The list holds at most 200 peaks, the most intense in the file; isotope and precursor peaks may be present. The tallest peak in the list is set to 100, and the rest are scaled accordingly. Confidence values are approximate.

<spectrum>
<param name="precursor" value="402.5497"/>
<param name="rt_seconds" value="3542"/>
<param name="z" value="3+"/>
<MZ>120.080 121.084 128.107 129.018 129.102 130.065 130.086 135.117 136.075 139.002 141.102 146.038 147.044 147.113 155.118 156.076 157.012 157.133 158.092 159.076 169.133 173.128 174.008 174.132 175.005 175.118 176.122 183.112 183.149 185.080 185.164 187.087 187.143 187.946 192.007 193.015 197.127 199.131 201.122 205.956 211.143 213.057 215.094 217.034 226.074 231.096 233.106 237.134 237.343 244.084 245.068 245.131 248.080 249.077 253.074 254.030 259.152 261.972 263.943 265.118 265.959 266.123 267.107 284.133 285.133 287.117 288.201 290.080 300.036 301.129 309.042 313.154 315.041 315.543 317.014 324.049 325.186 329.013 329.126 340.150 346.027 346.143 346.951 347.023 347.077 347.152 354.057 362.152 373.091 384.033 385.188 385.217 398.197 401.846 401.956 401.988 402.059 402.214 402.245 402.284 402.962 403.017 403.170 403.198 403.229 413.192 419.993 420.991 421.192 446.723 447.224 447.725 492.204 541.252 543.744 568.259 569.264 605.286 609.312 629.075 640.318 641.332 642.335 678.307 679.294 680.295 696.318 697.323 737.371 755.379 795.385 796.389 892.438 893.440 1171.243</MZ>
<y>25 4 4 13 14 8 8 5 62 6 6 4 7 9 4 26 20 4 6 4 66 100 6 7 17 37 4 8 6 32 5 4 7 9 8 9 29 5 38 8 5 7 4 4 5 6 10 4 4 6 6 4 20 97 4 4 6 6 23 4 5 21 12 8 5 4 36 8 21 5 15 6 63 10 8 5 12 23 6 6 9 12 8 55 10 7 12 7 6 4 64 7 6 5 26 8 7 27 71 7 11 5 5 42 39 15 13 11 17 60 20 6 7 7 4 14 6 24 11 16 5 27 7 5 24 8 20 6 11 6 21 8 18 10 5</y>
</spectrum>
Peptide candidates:
#1 LSLPVQFHQH, high, 99%
Modifications: none
Molecular formula: C56H84N16O14
Theoretical neutral mass: 1204.6353 Da
Precursor mass error: -6.6 ppm
Intensity explained: 28%
From protein: Ryanodine receptor 1 (Ryr1, E9PZQ0)
Protein positions: 1292-1301
Taxon: Mus musculus
Explained peaks: [(120.080, "imm. F"), (121.084, "imm. F isotope"), (156.076, "y1"), (173.128, "a2"), (174.132, "a2 isotope"), (183.112, "b2-H2O"), (201.122, "b2"), (266.123, "y2-H2O"), (267.107, "y2-NH3"), (284.133, "y2"), (325.186, "internal-PVQ"), (340.150, "y5-NH3^2"), (398.197, "y6^2"), (413.192, "internal-QFH"), (421.192, "y3"), (446.723, "y7^2"), (447.224, "y7^2 isotope"), (447.725, "y7^2 2nd isotope"), (541.252, "internal-QFHQ"), (568.259, "y4"), (569.264, "y4 isotope"), (609.312, "internal-PVQFH"), (679.294, "y5-NH3"), (680.295, "y5-NH3 isotope"), (696.318, "y5"), (697.323, "y5 isotope"), (737.371, "internal-PVQFHQ"), (795.385, "y6"), (796.389, "y6 isotope"), (892.438, "y7"), (893.440, "y7 isotope")]

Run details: This sample is of Mus musculus origin. The study examines how pancreatic cancer-induced cachexia changes the active kinome of skeletal muscle. Mice received orthotopic pancreatic cancer cells or a sham surgery. Quadriceps muscle was collected when tumour-bearing mice showed cachexia and was profiled by kinase inhibitor bead enrichment and LC-MS/MS. Sample details: strain: C57BL/6J; material: quadriceps muscle; extract: multiplexed kinase inhibitor bead enrichment. Cleaved with trypsin. The instrument was Q Exactive HF, and the fragmentation method was HCD.